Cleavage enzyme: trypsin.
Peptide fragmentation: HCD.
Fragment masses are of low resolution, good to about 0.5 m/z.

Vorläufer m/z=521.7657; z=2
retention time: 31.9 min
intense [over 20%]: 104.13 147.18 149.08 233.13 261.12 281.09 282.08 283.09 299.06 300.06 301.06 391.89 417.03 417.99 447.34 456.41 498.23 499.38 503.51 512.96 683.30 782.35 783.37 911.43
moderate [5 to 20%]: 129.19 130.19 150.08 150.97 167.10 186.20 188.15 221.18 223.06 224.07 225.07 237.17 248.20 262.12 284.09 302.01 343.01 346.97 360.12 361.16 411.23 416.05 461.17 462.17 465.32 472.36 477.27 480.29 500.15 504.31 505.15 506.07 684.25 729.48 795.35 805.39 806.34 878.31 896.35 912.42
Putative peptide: MEVK[Carbamidomethyl]SYTK
How sure: 0.90
Chemical formula: C45H75N11O15S
Monoisotopic mass: 1041.5165 Da
Error: +0.3 ppm
Intensity explained: 43%
Bond coverage: 7 of 7
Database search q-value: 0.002
Order not shown by the fragments: none
Peak identities: y(1) (147.18), y(2) (248.20), y(3) (411.23), y(4) (498.23), y(5) (683.30), y(6) (782.35), y(6)(2+) (391.89), y(7) (911.43), y(7)(2+) (456.41), b(2) (261.12), b(3) (360.12), b(6) (795.35), b(7) (896.35), b(7)-H2O (878.31), a(2) (233.13), parent-H2O(2+) (512.96), y(5)+i (684.25), y(6)+i (783.37), y(7)+i (912.42)